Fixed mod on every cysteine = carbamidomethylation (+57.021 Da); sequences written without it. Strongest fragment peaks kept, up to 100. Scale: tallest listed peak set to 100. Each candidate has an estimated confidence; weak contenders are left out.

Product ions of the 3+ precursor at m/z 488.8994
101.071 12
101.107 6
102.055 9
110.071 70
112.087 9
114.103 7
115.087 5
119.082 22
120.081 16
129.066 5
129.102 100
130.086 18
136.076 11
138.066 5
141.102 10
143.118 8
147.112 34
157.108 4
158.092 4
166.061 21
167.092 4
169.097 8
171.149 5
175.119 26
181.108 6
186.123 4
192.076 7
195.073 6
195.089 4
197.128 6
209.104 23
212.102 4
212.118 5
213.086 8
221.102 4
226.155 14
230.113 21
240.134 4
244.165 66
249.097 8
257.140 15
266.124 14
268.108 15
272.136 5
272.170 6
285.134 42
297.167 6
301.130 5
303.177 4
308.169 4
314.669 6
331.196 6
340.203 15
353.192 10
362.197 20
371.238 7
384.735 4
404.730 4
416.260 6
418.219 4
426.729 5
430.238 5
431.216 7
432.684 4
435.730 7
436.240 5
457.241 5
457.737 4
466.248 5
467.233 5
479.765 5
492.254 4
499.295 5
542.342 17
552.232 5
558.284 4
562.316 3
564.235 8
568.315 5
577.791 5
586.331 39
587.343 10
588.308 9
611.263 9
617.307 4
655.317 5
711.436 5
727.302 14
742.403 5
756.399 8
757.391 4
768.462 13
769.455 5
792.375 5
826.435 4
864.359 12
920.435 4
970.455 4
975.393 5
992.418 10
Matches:
1) TQQHYYERDPK	highly likely
Formula: C64H93N19O21 | Theoretical neutral mass: 1463.6793 Da | Bond coverage: 4 of 10 | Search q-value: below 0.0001 | Species: Homo sapiens | Measured neutral mass: 1463.676 Da
Fragment matches:
  101.071 immonium Q
  101.107 immonium K
  102.055 immonium E
  110.071 immonium H
  112.087 immonium R-NH3
  129.102 y1-H2O
  130.086 y1-NH3
  136.076 immonium Y
  147.112 y1
  212.102 b2-H2O
  213.086 b2-NH3
  226.155 y2-H2O
  230.113 b2
  244.165 y2
  611.263 b9^2+
  970.455 y7

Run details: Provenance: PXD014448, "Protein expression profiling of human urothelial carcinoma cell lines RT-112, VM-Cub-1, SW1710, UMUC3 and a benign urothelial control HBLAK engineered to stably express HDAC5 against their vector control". The sample was obtained from Homo sapiens. Recorded for this sample: strain: UM-UC-3; material: cultured cells; genotype: empty vector control; health: urothelial carcinoma; medium: DMEM GlutaMAX with 10% fetal calf serum. Protease for the digest: trypsin. Acquired on Q Exactive with HCD.